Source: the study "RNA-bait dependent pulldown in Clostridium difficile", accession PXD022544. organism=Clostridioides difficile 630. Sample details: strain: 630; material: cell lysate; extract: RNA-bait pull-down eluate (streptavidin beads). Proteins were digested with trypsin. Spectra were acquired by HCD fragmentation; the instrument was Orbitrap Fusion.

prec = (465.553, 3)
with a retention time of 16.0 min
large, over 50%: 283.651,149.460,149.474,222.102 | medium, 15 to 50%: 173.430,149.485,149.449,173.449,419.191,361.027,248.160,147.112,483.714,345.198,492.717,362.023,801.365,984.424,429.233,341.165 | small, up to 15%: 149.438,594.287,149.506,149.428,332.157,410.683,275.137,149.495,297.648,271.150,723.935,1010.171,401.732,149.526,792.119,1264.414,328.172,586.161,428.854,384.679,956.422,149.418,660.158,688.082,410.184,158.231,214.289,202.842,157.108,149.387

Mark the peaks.
y1 at 147.11; y2 at 248.16; y7 at 801.37; b2 at 271.15; b4 at 594.29; b4++ at 297.65; b5++ at 341.17; b6++ at 384.68; b8 at 984.42; b8++ at 492.72; b5-H2O++ at 332.16; b7-H2O++ at 419.19; b8-H2O++ at 483.71; a3 at 429.23

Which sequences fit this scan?
RNWHSSSEYTK
Certainty: 0.99